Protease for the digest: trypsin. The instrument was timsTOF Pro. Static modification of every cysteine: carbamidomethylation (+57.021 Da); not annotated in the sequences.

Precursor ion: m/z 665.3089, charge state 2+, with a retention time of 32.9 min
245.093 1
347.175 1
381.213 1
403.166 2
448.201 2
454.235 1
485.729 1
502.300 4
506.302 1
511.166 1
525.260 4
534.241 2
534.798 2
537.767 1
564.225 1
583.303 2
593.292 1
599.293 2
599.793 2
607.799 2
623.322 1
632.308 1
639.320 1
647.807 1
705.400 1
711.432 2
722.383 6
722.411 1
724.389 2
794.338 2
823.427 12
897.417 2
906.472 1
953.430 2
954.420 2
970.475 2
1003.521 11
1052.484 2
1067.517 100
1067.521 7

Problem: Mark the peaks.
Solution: 245.093 [b_2-H2O]; 403.166 [int PM[Oxidation]TG]; 485.729 [y_8^2]; 502.300 [y_4]; 525.260 [y_9-H2O^2]; 599.293 [y_10-NH3^2]; 599.793 [y_10-NH3^2 isotope]; 607.799 [y_10^2]; 722.383 [y_6]; 823.427 [y_7]; 906.472 [y_8-CH4SO]; 953.430 [y_8-NH3]; 970.475 [y_8]; 1003.521 [y_9-CH4SO]; 1067.521 [y_9]

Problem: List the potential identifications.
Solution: DFPM[Oxidation]TGYVEVR
Certainty: very high, 99%

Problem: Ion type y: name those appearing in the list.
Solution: y4, y6, y7, y8, y9 and y10.

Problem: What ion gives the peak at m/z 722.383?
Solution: m/z 722.383 is assigned as y_6, that is, the last 6 residues (GYVEVR), charge 1+.

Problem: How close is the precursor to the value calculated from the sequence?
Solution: That is an error of -2.9 ppm, since the calculated m/z is 665.3108.